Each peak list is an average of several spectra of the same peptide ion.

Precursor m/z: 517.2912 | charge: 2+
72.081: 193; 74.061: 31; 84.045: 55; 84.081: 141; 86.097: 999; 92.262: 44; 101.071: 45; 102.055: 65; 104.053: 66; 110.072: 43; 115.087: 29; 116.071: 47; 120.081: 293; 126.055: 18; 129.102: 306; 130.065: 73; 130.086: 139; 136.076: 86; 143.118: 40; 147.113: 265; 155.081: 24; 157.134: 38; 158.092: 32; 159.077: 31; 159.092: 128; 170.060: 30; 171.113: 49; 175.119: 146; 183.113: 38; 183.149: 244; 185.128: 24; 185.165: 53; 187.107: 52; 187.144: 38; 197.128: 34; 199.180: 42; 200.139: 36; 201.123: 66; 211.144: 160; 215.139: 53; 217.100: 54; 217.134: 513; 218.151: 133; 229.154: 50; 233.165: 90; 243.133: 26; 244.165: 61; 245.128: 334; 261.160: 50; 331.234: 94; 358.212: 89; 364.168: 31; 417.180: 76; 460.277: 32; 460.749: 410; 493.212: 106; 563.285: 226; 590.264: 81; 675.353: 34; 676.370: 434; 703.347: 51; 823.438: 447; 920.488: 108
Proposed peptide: LPFICELAK
Confidence: 99%
Modifications: none | Theoretical neutral mass: 1032.5678 Da | Share of listed intensity explained: 81% | Protein: Fumarate reductase flavoprotein subunit (frdA, P00363) | Protein positions: 329-337
Annotated peaks:
ion	m/z
L/I immonium	86.097
int PF-CO	217.134
y7	823.438
y6	676.370
y8^2+	460.749
int PF	245.128
y1-H2O	129.102
F immonium	120.081
y1	147.113
a2	183.149
y5	563.285
b2	211.144
K-NH3 immonium	84.081
y1-NH3	130.086
y2	218.151
y8	920.488
int FICE	493.212
y3	331.234
int FI-CO	233.165
b3	358.212
int PFICE	590.264
int CELA	417.180
y2-NH3	201.123
E immonium	102.055
E-H2O immonium	84.045
int IC	217.100
int EL-CO	215.139
b6	703.347
int FI	261.160
int LA-CO	157.134
y2-H2O	200.139
a6	675.353
y4	460.277
int FIC	364.168
int EL	243.133
int LA	185.128

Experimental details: The sample was taken from Escherichia coli. The fragments were produced by HCD.